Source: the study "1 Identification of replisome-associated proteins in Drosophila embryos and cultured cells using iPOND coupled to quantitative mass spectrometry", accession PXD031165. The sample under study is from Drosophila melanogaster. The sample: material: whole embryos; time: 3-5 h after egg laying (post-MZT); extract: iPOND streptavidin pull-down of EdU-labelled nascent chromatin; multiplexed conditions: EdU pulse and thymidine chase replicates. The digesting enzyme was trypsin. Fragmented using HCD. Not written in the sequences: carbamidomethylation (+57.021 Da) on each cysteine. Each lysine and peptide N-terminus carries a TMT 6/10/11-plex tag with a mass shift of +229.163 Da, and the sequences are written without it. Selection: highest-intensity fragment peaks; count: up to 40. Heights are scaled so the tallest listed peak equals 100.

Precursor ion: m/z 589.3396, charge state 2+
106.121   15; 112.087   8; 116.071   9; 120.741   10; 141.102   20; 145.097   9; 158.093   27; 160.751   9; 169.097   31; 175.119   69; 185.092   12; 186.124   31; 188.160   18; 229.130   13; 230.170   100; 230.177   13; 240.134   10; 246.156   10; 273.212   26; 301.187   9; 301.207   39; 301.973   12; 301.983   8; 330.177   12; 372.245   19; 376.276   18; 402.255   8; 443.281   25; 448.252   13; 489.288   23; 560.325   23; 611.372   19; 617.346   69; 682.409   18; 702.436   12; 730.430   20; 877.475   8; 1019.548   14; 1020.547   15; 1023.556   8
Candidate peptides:
1. ATSAGLTTAR, probability 0.99
PTMs: only the fixed ones | Precursor mass error: -1.6 ppm | Intensity explained: 58% | Bonds covered: 8 of 9 | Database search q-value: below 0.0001 | Protein match: tRNA (guanine(9)-N(1))-methyltransferase Trmt10A (Trmt10A, Q9VR56) | Protein positions: 217-226 | Organism: Drosophila melanogaster | Neutral mass: 1176.665 Da | Stretches of unproven order: none
Ion assignments:
ion	m/z
Imm-R-17	112.087
y1-17	158.093
y1	175.119
y2-17	229.130
cleaved tag	230.170
y2	246.156
a1	273.212
b1	301.207
y3-17	330.177
b2	402.255
y4	448.252
b3	489.288
b4	560.325
b5	617.346
a6	702.436
b6	730.430
y9	877.475